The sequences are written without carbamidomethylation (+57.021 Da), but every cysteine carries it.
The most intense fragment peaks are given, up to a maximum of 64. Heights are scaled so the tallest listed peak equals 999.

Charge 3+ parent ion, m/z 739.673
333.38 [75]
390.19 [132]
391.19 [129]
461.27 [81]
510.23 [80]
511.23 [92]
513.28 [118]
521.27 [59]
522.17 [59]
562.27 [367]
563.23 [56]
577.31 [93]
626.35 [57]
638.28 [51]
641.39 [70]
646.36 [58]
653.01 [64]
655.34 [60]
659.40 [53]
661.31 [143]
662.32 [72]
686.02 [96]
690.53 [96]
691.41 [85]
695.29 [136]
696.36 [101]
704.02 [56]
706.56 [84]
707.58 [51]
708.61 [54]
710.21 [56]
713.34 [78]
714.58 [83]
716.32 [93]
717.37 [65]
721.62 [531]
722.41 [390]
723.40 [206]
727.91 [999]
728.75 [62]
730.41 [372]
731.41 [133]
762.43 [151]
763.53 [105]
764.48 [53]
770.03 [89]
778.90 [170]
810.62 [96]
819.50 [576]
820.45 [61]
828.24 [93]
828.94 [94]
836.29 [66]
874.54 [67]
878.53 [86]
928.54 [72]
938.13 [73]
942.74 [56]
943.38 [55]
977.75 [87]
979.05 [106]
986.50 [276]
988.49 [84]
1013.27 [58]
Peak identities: 461.27 [y4], 562.27 [y5], 661.31 [y6], 762.43 [y7], 836.29 [b9], 778.90 [b16²⁺], 986.50 [b20²⁺], 979.05 [y19-H2O²⁺], 770.03 [b16-H2O²⁺], 819.50 [b17-H2O²⁺], 563.23 [y5 iso1], 662.32 [y6 iso1]
Ranked matches:
1) GNATGGSQYTSDSTQTVTQSAR | 0.90
Molecular formula: C87H141N29O39
Matched intensity: 26%
Bond coverage: 6 of 21
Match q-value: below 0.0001
Order not fixed by the main ion series: G1-Y9, T10-Q15, Q19-S20, A21-R22

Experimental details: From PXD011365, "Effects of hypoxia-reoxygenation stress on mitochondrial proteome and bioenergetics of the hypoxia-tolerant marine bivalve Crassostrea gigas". Derived from Magallana gigas. Conditions of this sample: material: gill mitochondria; extract: phosphoprotein-enriched mitochondrial proteins. The digesting enzyme was trypsin. Expect fragment mass errors of up to 0.5 m/z.